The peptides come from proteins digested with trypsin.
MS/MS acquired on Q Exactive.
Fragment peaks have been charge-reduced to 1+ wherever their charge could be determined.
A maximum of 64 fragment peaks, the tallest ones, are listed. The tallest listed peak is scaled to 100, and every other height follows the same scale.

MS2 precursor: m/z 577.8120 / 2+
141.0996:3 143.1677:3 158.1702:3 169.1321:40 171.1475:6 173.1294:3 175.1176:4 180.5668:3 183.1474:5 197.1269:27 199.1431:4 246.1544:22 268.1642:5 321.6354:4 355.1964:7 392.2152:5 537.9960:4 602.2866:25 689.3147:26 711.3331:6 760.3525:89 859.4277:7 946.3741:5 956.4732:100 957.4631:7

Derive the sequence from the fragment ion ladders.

A neutral mass of 1153.609 Da follows from the precursor at m/z 577.8120 with charge 2+.

y series, C-terminal end first, starting from the mass of water plus a proton (19.018):
y1 175.1176: +156.0998 = R
y2 246.1544: +71.0368 = A
y ion 602.2866: +356.1322 = residues not identified by this step
y ion 689.3147: +87.0281 = S
y ion 760.3525: +71.0378 = A
y ion 859.4277: +99.0752 = V
y ion 956.4732: +97.0455 = P
End of the y ladder to MH+: 198.14 = a mass that would fit V + V

That gives [gap 198.14]PVAS[gap 356.1322]AR; these steps do not settle the rest.

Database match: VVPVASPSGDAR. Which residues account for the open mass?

198.14 Da is VV, whose residues add up to 198.137.
356.1322 Da is PSGD, whose residues add up to 356.133.
The peptide's calculated mass is 1153.609 Da.

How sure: almost certain, 99%
Matched peaks: 169.1321: int(VP-CO), 171.1475: a2, 175.1176: y1, 197.1269: int(VP), 199.1431: b2, 246.1544: y2, 268.1642: int(PVA), 355.1964: int(PVAS), 602.2866: y6, 689.3147: y7, 760.3525: y8, 859.4277: y9, 956.4732: y10